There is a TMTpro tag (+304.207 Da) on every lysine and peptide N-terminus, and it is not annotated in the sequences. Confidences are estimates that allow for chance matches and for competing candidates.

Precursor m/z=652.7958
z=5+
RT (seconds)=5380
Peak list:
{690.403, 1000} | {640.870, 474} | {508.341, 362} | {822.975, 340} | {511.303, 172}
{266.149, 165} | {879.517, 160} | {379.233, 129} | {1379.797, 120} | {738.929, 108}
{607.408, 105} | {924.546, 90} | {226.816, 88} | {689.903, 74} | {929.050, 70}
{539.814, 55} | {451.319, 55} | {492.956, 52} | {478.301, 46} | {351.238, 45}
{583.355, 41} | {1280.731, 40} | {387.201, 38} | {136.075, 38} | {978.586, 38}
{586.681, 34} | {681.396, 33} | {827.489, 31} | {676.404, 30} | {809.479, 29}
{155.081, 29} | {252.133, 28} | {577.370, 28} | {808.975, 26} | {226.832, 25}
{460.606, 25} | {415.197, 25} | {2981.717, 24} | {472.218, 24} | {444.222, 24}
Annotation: 690.403 is b7 2+; 640.870 is b6 2+; 508.341 is y2; 822.975 is b10 2+; 511.303 is y7 2+; 266.149 is int PPA; 879.517 is b11 2+; 379.233 is int PPAI; 1379.797 is b7; 738.929 is b8 2+; 607.408 is y3; 924.546 is y6; 929.050 is b12 2+; 539.814 is y8 2+; 451.319 is y1; 478.301 is int PPAIV; 583.355 is b5 2+; 1280.731 is b6; 136.075 is immonium Y; 978.586 is b13 2+; 681.396 is b7-H2O 2+; 827.489 is y5; 155.081 is int GP; 252.133 is int GPP; 577.370 is int PPAIVV; 415.197 is int PPGY
First choice: LKEADDVPPAIVVLIGPPGYVGK (very high, 99%)
Theoretical neutral mass: 3258.9413 Da; Precursor mass error: +0.4 ppm; Matched intensity: 88%; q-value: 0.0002; Source protein: diguanylate cyclase (Bd0742, Q6MPU8); Position in protein: 36-58; Species: Bdellovibrio bacteriovorus

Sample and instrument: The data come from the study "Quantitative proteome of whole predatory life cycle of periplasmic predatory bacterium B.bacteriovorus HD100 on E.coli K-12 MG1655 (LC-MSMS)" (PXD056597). Sample from Bdellovibrio bacteriovorus HD100. Sample details: strain: HD100 and K-12 MG1655; material: cell pellet; genotype: wild type; medium: Ca/HEPES buffer. Digestion protease: trypsin. The data come from Orbitrap Fusion Lumos.